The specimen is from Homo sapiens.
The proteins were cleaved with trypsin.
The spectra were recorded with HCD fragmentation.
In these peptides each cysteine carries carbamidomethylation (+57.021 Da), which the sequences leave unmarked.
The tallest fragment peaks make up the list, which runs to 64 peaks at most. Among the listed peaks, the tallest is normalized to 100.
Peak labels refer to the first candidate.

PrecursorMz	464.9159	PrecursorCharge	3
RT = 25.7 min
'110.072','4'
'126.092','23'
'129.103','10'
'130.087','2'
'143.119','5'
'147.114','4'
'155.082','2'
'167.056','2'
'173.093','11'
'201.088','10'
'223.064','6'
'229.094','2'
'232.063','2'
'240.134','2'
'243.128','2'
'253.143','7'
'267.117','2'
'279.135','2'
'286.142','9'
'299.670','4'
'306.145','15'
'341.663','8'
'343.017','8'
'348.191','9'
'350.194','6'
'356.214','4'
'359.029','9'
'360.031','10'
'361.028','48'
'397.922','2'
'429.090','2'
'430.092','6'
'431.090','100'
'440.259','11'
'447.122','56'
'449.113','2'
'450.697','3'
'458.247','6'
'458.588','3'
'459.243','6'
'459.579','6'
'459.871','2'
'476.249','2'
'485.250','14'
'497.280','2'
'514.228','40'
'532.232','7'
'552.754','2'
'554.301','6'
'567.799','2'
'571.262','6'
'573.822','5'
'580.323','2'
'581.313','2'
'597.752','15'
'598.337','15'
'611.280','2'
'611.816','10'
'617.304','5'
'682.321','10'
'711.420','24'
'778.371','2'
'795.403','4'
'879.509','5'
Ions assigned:
- 147.114: y1
- 348.191: y3
- 485.250: y4
- 243.128: y4^2+
- 598.337: y5
- 299.670: y5^2+
- 711.420: y6
- 356.214: y6^2+
- 879.509: y8
- 440.259: y8^2+
- 497.280: y9^2+
- 554.301: y10^2+
- 611.816: y11^2+
- 286.142: b2
- 514.228: b4
- 611.280: b5
- 306.145: b5^2+
- 682.321: b6
- 341.663: b6^2+
- 795.403: b7
- 129.103: y1-H2O
- 130.087: y1-NH3
- 580.323: y5-H2O
- 581.313: y5-NH3
- 778.371: b7-NH3
- 143.119: a1
- 459.243: parent-NH3^3+
- 110.072: imm H
- 459.579: parent-NH3^3+ iso1
First choice: [Acetyl]-KDNNPALLHSNK
ID confidence: 99%
PTMs: acetylation on the N-terminus; Elemental formula: C59H97N19O20; Theoretical neutral mass: 1391.7157 Da; Precursor mass error: +7.3 ppm; Intensity explained: 39%; Backbone bonds with an ion: 10 of 11; Protein: SHC-transforming protein 4 (SHC4, Q6S5L8); Position in protein: 619-630